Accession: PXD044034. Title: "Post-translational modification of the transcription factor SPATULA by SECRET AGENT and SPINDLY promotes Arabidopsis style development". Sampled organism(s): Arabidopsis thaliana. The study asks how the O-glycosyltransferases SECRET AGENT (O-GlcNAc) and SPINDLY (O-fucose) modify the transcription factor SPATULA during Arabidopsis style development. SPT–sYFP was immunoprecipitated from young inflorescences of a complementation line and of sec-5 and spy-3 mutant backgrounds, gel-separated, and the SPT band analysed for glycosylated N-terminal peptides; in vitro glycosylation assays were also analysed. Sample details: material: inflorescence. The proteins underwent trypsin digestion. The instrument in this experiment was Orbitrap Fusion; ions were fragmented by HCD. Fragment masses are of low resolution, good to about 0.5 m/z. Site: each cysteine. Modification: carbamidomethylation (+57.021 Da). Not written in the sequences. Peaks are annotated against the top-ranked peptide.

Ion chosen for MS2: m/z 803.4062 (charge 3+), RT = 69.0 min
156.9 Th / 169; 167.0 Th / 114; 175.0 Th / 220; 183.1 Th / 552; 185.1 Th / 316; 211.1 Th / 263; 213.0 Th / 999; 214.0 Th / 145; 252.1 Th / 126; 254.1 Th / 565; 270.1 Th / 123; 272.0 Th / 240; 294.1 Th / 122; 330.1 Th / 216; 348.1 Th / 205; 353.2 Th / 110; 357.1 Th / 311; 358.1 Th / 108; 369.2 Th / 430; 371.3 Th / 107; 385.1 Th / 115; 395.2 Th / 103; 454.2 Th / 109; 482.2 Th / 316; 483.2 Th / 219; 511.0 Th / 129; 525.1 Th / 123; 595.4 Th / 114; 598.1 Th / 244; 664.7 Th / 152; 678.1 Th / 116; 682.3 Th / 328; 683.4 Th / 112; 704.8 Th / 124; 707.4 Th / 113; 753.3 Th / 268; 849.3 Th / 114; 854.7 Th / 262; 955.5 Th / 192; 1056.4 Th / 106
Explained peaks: 213.0 is y2 | 369.2 is y4 | 185.1 is y4(2+) | 595.4 is y6 | 682.3 is y7 | 753.3 is y8 | 955.5 is y10 | 1056.4 is y11 | 175.0 is b2 | 272.0 is b3 | 385.1 is b4 | 294.1 is y3-H2O | 254.1 is b3-H2O | 156.9 is b2-H2O or y3(2+) | 482.2 is y5 or b5 | 683.4 is y7 13C
Call: SSPLPSYYSPATTTTTASLIGVHG
ID confidence: confident
Formula: C107H166N26O37
Theoretical neutral mass: 2407.1907 Da
Mass error: +2.5 ppm
Matched intensity: 52%
Backbone bonds with an ion: 10 of 23
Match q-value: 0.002
Cleavage: one end was not made by the enzyme